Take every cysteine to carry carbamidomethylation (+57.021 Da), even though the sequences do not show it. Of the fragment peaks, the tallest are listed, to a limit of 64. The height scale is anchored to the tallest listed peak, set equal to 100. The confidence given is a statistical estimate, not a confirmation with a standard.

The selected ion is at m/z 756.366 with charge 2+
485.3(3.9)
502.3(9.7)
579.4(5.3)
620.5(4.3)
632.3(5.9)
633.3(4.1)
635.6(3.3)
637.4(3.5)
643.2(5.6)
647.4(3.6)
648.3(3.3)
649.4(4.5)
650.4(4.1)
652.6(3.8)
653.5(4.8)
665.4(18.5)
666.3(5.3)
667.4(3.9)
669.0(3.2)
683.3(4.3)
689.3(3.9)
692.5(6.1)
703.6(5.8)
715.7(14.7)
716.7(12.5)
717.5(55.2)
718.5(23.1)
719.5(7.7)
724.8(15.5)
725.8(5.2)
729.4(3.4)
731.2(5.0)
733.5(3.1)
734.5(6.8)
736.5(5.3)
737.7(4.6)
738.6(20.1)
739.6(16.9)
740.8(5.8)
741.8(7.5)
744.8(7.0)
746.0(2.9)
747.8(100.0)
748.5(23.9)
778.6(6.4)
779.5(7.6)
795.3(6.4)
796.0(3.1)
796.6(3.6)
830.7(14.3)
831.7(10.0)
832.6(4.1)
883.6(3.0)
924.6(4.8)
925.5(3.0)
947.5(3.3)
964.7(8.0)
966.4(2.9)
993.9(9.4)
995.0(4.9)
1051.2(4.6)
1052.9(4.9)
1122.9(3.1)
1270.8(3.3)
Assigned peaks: 620.5 [y6] | 717.5 [y7 +P] | 830.7 [y8 +L] | 993.9 [y9 +Y] | 502.3 [b4-NH3] | 665.4 [b5-NH3] | 747.8 [p-H2O++] | 666.3 [b5-NH3 isotope] | 718.5 [y7 isotope] | 995.0 [y9 isotope]
Peptide call: QNM(+15.99)EYLPM(+15.99)GGLVK (confidence 0.99)
Modifications: oxidation on M3 and oxidation on M8
Elemental formula: C65H106N16O21S2
Theoretical neutral mass: 1510.7160 Da
Explained intensity: 42%
Observed mass: 1510.717 Da
Order not fixed by the main ion series: Q1-E4, M8-K13

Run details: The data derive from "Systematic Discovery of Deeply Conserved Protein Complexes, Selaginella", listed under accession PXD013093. Sample: Selaginella moellendorffii. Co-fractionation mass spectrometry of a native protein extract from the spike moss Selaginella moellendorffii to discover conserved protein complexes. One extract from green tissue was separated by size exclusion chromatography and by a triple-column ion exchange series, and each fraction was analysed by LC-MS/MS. Experimental condition: run type: fraction series; material: green tissue; extract: native protein extract, size exclusion chromatography; fraction: SEC fraction 30. Protease: trypsin. Data acquired on Orbitrap Fusion Lumos. Fragments were measured at unit resolution, so match them within 0.5 m/z.